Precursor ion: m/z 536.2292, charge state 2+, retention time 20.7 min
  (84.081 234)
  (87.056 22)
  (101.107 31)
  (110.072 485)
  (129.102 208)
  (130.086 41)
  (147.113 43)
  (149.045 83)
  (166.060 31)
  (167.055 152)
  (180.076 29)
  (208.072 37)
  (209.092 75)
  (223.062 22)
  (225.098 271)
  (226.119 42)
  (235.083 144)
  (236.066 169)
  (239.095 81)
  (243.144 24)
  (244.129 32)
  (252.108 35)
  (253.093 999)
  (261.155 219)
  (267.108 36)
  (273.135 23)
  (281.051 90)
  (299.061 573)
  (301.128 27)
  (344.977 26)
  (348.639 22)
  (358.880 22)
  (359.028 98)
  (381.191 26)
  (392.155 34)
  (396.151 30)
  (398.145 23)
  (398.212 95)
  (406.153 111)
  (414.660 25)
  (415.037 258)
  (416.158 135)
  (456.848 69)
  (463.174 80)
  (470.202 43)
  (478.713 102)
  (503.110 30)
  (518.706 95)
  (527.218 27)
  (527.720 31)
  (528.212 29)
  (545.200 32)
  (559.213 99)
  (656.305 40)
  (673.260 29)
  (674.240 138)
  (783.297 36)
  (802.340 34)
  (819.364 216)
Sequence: DHYEEHNK - 99%
Chemical formula: C45H62N14O17
Calculated mass: 1070.4417 Da
Error: +2.0 ppm
Matched intensity: 66%
Cleavages seen: 7 of 7
Precursor neutral mass: 1070.444 Da
Order taken from the database: none
Fragment ions: 84.081 -> immonium K-NH3, 87.056 -> immonium N, 101.107 -> immonium K, 110.072 -> immonium H, 129.102 -> y(1)-H2O+, 130.086 -> y(1)-NH3+, 147.113 -> y(1)+, 225.098 -> a(2)+, 235.083 -> b(2)-H2O+, 243.144 -> y(2)-H2O+, 244.129 -> y(2)-NH3+, 252.108 -> int. HN, 253.093 -> b(2)+, 261.155 -> y(2)+, 267.108 -> int. EH, 273.135 -> int. HY-CO, 301.128 -> int. HY, 381.191 -> y(3)-NH3+, 396.151 -> int. EEH, 398.145 -> b(3)-H2O+, 398.212 -> y(3)+, 406.153 -> b(6)++, 416.158 -> b(3)+, 463.174 -> b(7)++, 470.202 -> y(7)-NH3++, 478.713 -> y(7)++, 527.218 -> p-H2O++, 527.720 -> p-NH3++, 545.200 -> b(4)+, 559.213 -> int. HYEE, 656.305 -> y(5)+, 674.240 -> b(5)+, 802.340 -> y(6)-NH3+, 819.364 -> y(6)+

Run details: The specimen is from Xenopus laevis. Digestion of the proteins employed trypsin. Instrument = Q Exactive Plus.